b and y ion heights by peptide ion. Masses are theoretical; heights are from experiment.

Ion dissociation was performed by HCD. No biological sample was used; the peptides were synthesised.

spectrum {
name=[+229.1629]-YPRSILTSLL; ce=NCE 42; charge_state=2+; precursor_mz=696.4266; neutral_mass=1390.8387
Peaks
1147.6672 (0.24) (b8)
1060.6353 (0.15) (b7)
999.6197 (0.54) (y9)
959.5876 (0.12) (b6)
846.5035 (0.16) (b5)
733.4194 (0.09) (b4)
646.3874 (0.09) (b3)
630.8793 (0.27) (b9^2)
574.3373 (0.88) (b8^2)
530.8213 (0.43) (b7^2)
490.2863 (0.07) (b2)
480.2974 (0.35) (b6^2)
423.7554 (0.25) (b5^2)
393.2336 (1.00) (b1)
245.1860 (0.39) (y2)
132.1019 (0.21) (y1)
}

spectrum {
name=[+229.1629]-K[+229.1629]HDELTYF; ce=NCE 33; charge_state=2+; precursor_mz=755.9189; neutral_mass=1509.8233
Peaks
1182.6884 (0.03) (b6)
1081.6406 (0.05) (b5)
968.5566 (0.07) (b4)
924.4098 (0.02) (y7)
839.5140 (0.08) (b3)
724.4870 (0.01) (b2)
673.3795 (0.38) (b7^2)
591.8478 (0.91) (b6^2)
587.4281 (0.12) (b1)
541.3240 (0.81) (b5^2)
484.7819 (1.00) (b4^2)
329.1496 (0.10) (y2)
166.0863 (0.04) (y1)
}

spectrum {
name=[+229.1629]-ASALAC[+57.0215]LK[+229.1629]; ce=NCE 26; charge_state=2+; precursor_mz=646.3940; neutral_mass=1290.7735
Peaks
991.5807 (0.76) (y7)
916.5123 (0.40) (b7)
904.5488 (0.35) (y6)
833.5116 (0.52) (y5)
803.4283 (0.27) (b6)
720.4276 (1.00) (y4)
649.3904 (0.82) (y3)
643.3976 (0.70) (b5)
572.3605 (0.85) (b4)
489.3598 (0.30) (y2)
459.2765 (0.57) (b3)
388.2393 (0.31) (b2)
376.2757 (0.64) (y1)
301.2073 (0.79) (b1)
}

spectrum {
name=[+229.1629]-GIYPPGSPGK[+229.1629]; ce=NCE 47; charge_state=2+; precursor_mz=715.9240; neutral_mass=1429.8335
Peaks
868.5090 (0.11) (y7)
814.4661 (0.01) (b6)
771.4562 (0.20) (y6)
674.4034 (0.10) (y5)
660.3918 (0.01) (b4)
617.3820 (0.09) (y4)
563.3391 (0.23) (b3)
530.3500 (0.48) (y3)
434.7581 (0.01) (y7^2)
433.2972 (0.09) (y2)
400.2757 (0.69) (b2)
386.2318 (0.01) (y6^2)
376.2757 (0.17) (y1)
287.1917 (1.00) (b1)
}

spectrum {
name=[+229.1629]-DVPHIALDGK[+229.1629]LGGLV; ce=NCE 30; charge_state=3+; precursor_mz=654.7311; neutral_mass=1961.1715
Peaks
1284.8088 (0.03) (y11)
1171.7247 (0.25) (y10)
1100.6876 (0.17) (y9)
987.6036 (0.21) (y8)
872.5767 (0.20) (y7)
866.5115 (0.01) (b13^2)
862.4984 (0.02) (b6)
815.5552 (0.02) (y6)
809.4901 (0.02) (b11^2)
791.4613 (0.02) (b5)
752.9481 (0.06) (b10^2)
678.3773 (0.29) (b4)
642.9081 (0.02) (y11^2)
586.3660 (0.02) (y10^2)
574.3191 (0.03) (b9^2)
550.8475 (0.02) (y9^2)
545.8083 (0.27) (b8^2)
541.3184 (0.11) (b3)
488.2949 (0.18) (b7^2)
458.2973 (0.01) (y5)
444.2656 (0.14) (b2)
431.7528 (0.70) (b6^2)
396.2343 (0.46) (b5^2)
345.1971 (0.04) (b1)
339.6923 (1.00) (b4^2)
231.1703 (0.02) (y2)
}

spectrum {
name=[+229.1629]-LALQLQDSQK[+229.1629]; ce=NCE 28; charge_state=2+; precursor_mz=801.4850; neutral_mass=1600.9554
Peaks
1259.7157 (0.25) (y9)
1226.6942 (0.07) (b9)
1188.6786 (0.20) (y8)
1098.6356 (0.05) (b8)
1075.5945 (0.24) (y7)
1011.6036 (0.61) (b7)
947.5359 (0.40) (y6)
896.5767 (0.15) (b6)
834.4518 (0.40) (y5)
768.5181 (0.33) (b5)
706.3933 (0.31) (y4)
655.4340 (0.54) (b4)
591.3663 (1.00) (y3)
527.3754 (0.48) (b3)
504.3343 (0.10) (y2)
414.2914 (0.57) (b2)
376.2757 (0.33) (y1)
343.2543 (0.57) (b1)
}

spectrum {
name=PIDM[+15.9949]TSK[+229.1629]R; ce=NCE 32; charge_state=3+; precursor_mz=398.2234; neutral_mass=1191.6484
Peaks
548.3051 (0.94) (y7^2)
491.7631 (1.00) (y6^2)
434.2496 (0.31) (y5^2)
360.7319 (0.12) (y4^2)
326.1711 (0.06) (b3)
310.2081 (0.25) (y3^2)
266.6920 (0.06) (y2^2)
211.1441 (0.12) (b2)
175.1190 (0.50) (y1)
}

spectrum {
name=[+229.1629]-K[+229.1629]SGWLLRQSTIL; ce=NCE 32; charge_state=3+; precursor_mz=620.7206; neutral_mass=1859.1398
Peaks
1273.7263 (0.12) (y11)
1186.6942 (0.08) (y10)
1129.6729 (0.04) (y9)
943.5935 (0.19) (y8)
865.0299 (0.35) (b11^2)
830.5094 (0.27) (y7)
808.4879 (1.00) (b10^2)
757.9640 (0.15) (b9^2)
717.4254 (0.15) (y6)
650.4187 (0.23) (b7^2)
587.4281 (0.04) (b1)
572.3682 (0.46) (b6^2)
515.8261 (0.61) (b5^2)
459.2841 (0.42) (b4^2)
366.2444 (0.23) (b3^2)
337.7337 (0.23) (b2^2)
294.2177 (0.23) (b1^2)
245.1860 (0.23) (y2)
132.1019 (0.35) (y1)
}

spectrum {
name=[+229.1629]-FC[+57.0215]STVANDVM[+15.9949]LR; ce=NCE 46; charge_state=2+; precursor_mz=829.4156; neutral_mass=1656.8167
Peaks
1124.5244 (0.13) (b8)
1009.4974 (0.04) (b7)
895.4545 (0.12) (b6)
824.4174 (0.27) (b5)
725.3490 (0.53) (b4)
624.3013 (0.30) (b3)
537.2693 (0.41) (b2)
534.3068 (0.02) (y4)
377.2386 (0.48) (b1)
288.2030 (0.33) (y2)
175.1190 (1.00) (y1)
}

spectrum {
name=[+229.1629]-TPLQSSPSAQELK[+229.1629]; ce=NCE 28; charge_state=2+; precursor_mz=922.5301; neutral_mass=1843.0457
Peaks
1513.8423 (0.26) (y12)
1468.7845 (0.05) (b12)
1355.7004 (0.07) (b11)
1303.7056 (0.06) (y10)
1226.6578 (0.03) (b10)
1175.6470 (0.19) (y9)
1098.5992 (0.03) (b9)
1088.6149 (0.14) (y8)
1027.5621 (0.03) (b8)
1001.5829 (0.44) (y7)
904.5301 (0.07) (y6)
843.4774 (0.26) (b6)
817.4981 (0.06) (y5)
757.4248 (0.47) (y12^2)
756.4453 (0.14) (b5)
746.4610 (0.09) (y4)
708.8984 (0.02) (y11^2)
669.4133 (0.24) (b4)
652.3564 (0.02) (y10^2)
618.4024 (0.12) (y3)
544.8111 (0.01) (y8^2)
541.3547 (0.16) (b3)
501.2951 (0.03) (y7^2)
489.3598 (0.26) (y2)
376.2757 (0.35) (y1)
331.2179 (1.00) (b1)
}

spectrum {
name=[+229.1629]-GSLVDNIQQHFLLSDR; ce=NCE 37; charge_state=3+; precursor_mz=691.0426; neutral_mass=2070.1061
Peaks
1184.6472 (0.12) (b9)
1143.5906 (0.19) (y9)
1056.5887 (0.19) (b8)
1015.5320 (0.25) (y8)
949.0045 (0.04) (b15^2)
928.5301 (0.27) (b7)
887.4734 (0.46) (y7)
815.4460 (1.00) (b6)
791.4330 (0.05) (b12^2)
750.4145 (0.57) (y6)
734.8909 (0.05) (b11^2)
701.4031 (0.80) (b5)
685.8624 (0.02) (y11^2)
661.3568 (0.08) (b10^2)
603.3461 (0.32) (y5)
586.3762 (0.32) (b4)
490.2620 (0.21) (y4)
487.3078 (0.45) (b3)
444.2403 (0.12) (y7^2)
377.1779 (0.14) (y3)
374.2237 (0.09) (b2)
290.1459 (0.04) (y2)
287.1917 (0.04) (b1)
175.1190 (0.54) (y1)
}

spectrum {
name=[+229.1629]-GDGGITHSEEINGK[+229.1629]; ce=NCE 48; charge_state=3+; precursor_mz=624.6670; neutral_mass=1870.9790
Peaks
1005.5414 (0.02) (y7)
918.5094 (0.02) (y6)
867.4522 (0.02) (b7)
789.4668 (0.02) (y5)
730.3933 (0.40) (b6)
660.4242 (0.09) (y4)
629.3456 (0.57) (b5)
547.3401 (0.28) (y3)
542.2670 (0.02) (b9^2)
516.2615 (1.00) (b4)
477.7458 (0.07) (b8^2)
459.2401 (0.15) (b3)
434.2297 (0.08) (b7^2)
433.2972 (0.27) (y2)
402.2186 (0.30) (b2)
376.2757 (0.16) (y1)
287.1917 (0.06) (b1)
}

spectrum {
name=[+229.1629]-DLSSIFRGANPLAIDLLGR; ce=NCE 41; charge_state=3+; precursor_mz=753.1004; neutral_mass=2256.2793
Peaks
1571.8743 (0.02) (b13)
1290.7003 (0.02) (b10)
1209.6949 (0.12) (y12)
1152.6736 (0.02) (y11)
1081.6365 (0.06) (y10)
1042.0911 (0.03) (b18^2)
967.5935 (0.31) (y9)
957.0520 (0.21) (y18^2)
900.5099 (0.63) (y17^2)
892.4977 (0.14) (b6)
870.5407 (0.08) (y8)
856.9940 (0.03) (y16^2)
842.9828 (0.07) (b14^2)
813.4779 (0.02) (y15^2)
786.4408 (0.37) (b13^2)
757.4567 (0.27) (y7)
756.9359 (0.03) (y14^2)
750.9222 (0.28) (b12^2)
745.4293 (0.29) (b5)
694.3802 (0.14) (b11^2)
686.4196 (0.11) (y6)
683.4017 (0.01) (y13^2)
645.8538 (0.69) (b10^2)
632.3453 (0.39) (b4)
588.8323 (0.05) (b9^2)
573.3355 (0.13) (y5)
553.3138 (0.02) (b8^2)
545.3132 (0.20) (b3)
524.8030 (0.12) (b7^2)
484.3004 (0.01) (y9^2)
458.3085 (1.00) (y4)
345.1971 (0.31) (b1)
232.1404 (0.10) (y2)
175.1190 (0.37) (y1)
}

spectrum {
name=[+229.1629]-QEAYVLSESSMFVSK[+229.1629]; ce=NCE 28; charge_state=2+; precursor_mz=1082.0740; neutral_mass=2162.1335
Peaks
1605.8396 (0.06) (y12)
1442.7762 (0.13) (y11)
1343.7078 (0.32) (y10)
1236.6310 (0.11) (b9)
1230.6238 (0.42) (y9)
1149.5989 (0.21) (b8)
1143.5917 (0.16) (y8)
1020.5563 (0.20) (b7)
1014.5491 (0.35) (y7)
933.5243 (0.71) (b6)
927.5171 (0.18) (y6)
840.4851 (0.14) (y5)
820.4402 (1.00) (b5)
721.3718 (0.85) (b4)
709.4446 (0.32) (y4)
562.3762 (0.39) (y3)
558.3085 (0.48) (b3)
487.2714 (0.62) (b2)
463.3078 (0.97) (y2)
376.2757 (0.55) (y1)
358.2288 (0.43) (b1)
}